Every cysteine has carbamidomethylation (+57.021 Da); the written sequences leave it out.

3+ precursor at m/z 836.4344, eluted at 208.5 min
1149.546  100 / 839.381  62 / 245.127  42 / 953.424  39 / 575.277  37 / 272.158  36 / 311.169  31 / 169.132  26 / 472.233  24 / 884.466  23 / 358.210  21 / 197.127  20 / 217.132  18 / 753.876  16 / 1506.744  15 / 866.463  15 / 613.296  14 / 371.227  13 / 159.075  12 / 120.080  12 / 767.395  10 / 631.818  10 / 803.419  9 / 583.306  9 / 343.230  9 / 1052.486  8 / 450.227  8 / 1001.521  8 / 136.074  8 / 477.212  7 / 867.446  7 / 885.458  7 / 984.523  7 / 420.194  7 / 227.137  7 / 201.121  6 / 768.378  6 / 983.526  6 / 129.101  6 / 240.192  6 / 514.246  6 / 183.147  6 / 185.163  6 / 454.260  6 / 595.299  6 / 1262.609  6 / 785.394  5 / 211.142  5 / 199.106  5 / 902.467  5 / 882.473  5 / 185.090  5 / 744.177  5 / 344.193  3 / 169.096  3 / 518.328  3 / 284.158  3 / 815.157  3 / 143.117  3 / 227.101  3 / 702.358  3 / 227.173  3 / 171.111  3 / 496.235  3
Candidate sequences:
1. SALVTETTVVPFLPVNPEYSSTR | 99%
Modifications: none; Elemental formula: C113H179N27O37; Bond coverage: 14 of 22; Source protein: ARF GTPase-activating protein GIT2 (GIT2, Q14161); Position in protein: 305-327; Organism: Homo sapiens
Peak annotations:
- imm. F, 120.08
- imm. Y, 136.07
- b2, 159.08
- internal VP-CO, 169.13
- internal LP-CO, 183.15
- internal VP, 197.13
- internal PE-CO, 199.11
- internal VT, 201.12
- internal LP, 211.14
- internal PF-CO, 217.13
- internal PE, 227.10
- internal PF, 245.13
- b3, 272.16
- internal PVN, 311.17
- a4, 343.23
- internal VPF, 344.19
- internal PFL, 358.21
- b4, 371.23
- y7^2+, 420.19
- y4, 450.23
- b5-H2O, 454.26
- y8^2+, 477.21
- y10^2+, 575.28
- b6-H2O, 583.31
- y5, 613.30
- y11^2+, 631.82
- b7, 702.36
- y13^2+, 753.88
- b8-H2O, 785.39
- b8, 803.42
- y7, 839.38
- b9-H2O, 884.47
- b9, 902.47
- y8, 953.42
- b10-H2O, 983.53
- b10-H2O M+1, 984.52
- y9, 1052.49
- y10, 1149.55
- y13, 1506.74

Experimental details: The material is from Homo sapiens. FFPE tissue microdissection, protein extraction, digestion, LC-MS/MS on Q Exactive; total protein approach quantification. The sample: material: colorectal tissue, microdissected cells (FFPE); clinical group: adenoma. Peptide fragmentation: HCD.